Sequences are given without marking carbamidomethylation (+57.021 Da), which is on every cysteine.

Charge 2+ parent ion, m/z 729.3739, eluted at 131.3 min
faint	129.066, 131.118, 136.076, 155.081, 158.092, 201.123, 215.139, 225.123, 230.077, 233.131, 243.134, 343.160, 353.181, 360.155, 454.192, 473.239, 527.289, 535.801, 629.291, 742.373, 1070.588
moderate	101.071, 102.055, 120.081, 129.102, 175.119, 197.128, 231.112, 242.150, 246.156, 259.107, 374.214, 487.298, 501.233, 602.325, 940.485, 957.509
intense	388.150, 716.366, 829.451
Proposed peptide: [Gln->pyro-Glu]-QFELQLNDLQAR
Posterior probability: 0.99
Mods: cyclisation to pyroglutamate on the N-terminus
Chemical formula: C64H100N18O21
Monoisotopic mass: 1456.7310 Da
Intensity explained: 88%
Bonds covered: 10 of 11
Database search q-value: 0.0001
Order not fixed by the main ion series: Q1-F2
Ion assignments:
| m/z | ion |
|---|---|
| 101.07 | immonium Q |
| 102.06 | immonium E |
| 120.08 | immonium F |
| 158.09 | y1-NH3 |
| 175.12 | y1 |
| 215.14 | EL-CO internal |
| 225.12 | EL-H2O internal |
| 230.08 | ND internal |
| 231.11 | a2 |
| 242.15 | LQ internal |
| 243.13 | EL internal |
| 246.16 | y2 |
| 259.11 | b2 |
| 343.16 | LND internal |
| 360.16 | a3 |
| 374.21 | y3 |
| 388.15 | b3 |
| 473.24 | a4 |
| 487.30 | y4 |
| 501.23 | b4 |
| 527.29 | y9-NH3++ |
| 535.80 | y9++ |
| 602.33 | y5 |
| 629.29 | b5 |
| 716.37 | y6 |
| 742.37 | b6 |
| 829.45 | y7 |
| 940.49 | y8-NH3 |
| 957.51 | y8 |
| 1070.59 | y9 |

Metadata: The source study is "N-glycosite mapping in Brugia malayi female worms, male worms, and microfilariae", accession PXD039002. Material from Brugia malayi was analysed. Sample conditions: material: whole worms; time: adult male; treatment: PNGase F deglycosylation in 18O water; extract: total tryptic peptides (no enrichment). Protein digestion was performed with trypsin. Spectrometer: Q Exactive.